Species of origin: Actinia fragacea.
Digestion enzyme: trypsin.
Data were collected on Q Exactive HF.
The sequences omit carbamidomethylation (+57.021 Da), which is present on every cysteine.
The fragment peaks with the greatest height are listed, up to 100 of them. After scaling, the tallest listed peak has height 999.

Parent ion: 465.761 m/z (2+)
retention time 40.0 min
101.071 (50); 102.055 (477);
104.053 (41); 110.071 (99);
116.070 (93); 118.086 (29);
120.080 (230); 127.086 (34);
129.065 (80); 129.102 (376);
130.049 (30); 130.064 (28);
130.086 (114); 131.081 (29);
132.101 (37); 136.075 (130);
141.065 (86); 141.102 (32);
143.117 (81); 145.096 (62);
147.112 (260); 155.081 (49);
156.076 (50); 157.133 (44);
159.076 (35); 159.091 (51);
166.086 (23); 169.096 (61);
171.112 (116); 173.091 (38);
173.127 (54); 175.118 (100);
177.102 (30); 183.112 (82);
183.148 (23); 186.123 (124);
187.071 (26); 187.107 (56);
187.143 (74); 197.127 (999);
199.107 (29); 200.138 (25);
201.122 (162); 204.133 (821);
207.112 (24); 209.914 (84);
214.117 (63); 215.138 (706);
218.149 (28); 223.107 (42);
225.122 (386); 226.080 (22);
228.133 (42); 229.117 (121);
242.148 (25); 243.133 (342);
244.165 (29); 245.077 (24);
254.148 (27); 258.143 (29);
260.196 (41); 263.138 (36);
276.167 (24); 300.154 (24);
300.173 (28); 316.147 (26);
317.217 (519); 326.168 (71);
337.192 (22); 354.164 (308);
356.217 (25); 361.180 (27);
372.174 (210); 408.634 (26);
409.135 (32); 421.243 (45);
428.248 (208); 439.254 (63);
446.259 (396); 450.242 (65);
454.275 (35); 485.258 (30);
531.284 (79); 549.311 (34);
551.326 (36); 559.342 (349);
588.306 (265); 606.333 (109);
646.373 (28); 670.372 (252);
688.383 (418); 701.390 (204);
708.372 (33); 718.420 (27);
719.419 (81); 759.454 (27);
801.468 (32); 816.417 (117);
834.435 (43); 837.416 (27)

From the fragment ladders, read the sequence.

The precursor, m/z 465.761 with charge state 2+, has neutral mass 929.507 Da.

Take water plus a proton (19.018) as the start and read the y series from the C-terminus:
y1 147.112: +128.094 = K
y2 204.133: +57.021 = G
y3 317.217: +113.084 = L/I
y4 446.259: +129.042 = E
y5 559.342: +113.083 = L/I
y6 688.383: +129.041 = E
y7 801.468: +113.085 = L/I
Interval from the last y ion to the full peptide (MH+): 129.05 = E

The b series goes from the N-terminus, and its starting value is a proton (1.007):
b2 243.133: +242.126 = maybe E + L/I, or K + N; order not shown
b3 372.174: +129.041 = E
b4 485.258: +113.084 = L/I

Record: peptide ELELEIGK, matched; mass 929.507 Da, calculated. Caveat: nothing in these steps tells L from I.

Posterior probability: 99%
Fragment annotation:
* 204.13 = y2
* 215.14 = a2
* 317.22 = y3
* 102.06 = a1
* 688.38 = y6
* 446.26 = y4
* 225.12 = b2-H2O
* 129.10 = y1-H2O
* 559.34 = y5
* 243.13 = b2
* 354.16 = b3-H2O
* 147.11 = y1
* 670.37 = y6-H2O
* 372.17 = b3
* 428.25 = y4-H2O
* 186.12 = y2-H2O
* 171.11 = internal-IG
* 130.09 = y1-NH3
* 143.12 = internal-IG-CO
* 187.11 = y2-NH3
* 801.47 = y7
* 485.26 = b4
* 356.22 = internal-LEL
* 300.15 = internal-EIG